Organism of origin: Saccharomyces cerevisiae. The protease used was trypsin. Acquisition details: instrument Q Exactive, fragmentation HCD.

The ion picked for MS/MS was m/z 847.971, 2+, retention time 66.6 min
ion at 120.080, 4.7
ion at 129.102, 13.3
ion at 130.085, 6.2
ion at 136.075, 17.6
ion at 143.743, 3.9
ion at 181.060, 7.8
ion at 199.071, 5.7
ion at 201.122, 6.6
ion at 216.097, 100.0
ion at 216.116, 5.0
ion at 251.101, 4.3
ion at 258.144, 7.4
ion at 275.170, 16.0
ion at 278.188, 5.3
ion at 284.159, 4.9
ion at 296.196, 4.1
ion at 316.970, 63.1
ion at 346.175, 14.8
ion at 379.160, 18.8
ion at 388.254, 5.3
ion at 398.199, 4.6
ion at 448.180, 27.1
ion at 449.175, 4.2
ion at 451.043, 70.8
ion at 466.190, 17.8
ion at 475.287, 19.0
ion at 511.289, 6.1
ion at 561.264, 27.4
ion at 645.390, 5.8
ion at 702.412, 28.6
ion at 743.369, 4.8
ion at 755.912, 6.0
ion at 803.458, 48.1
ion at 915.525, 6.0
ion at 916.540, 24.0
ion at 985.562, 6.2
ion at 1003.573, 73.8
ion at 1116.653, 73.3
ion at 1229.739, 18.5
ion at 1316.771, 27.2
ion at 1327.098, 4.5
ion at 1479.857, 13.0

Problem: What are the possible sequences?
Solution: SQYSILSLTGGLSIQK - near certain, 99%

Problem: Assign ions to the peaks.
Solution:
y(1)-H2O	129.102
y(1)-NH3	130.085
Imm-Y	136.075
b(2)-NH3	199.071
internal SI	201.122
b(2)	216.097
internal YS	251.101
y(2)-NH3	258.144
y(2)	275.170
b(3)	379.160
y(3)	388.254
b(4)-H2O	448.180
b(4)	466.190
y(4)	475.287
b(5)-H2O	561.264
y(6)	645.390
y(7)	702.412
y(8)	803.458
y(9)	916.540
y(10)-H2O	985.562
y(10)	1003.573
y(11)	1116.653
y(12)	1229.739
y(13)	1316.771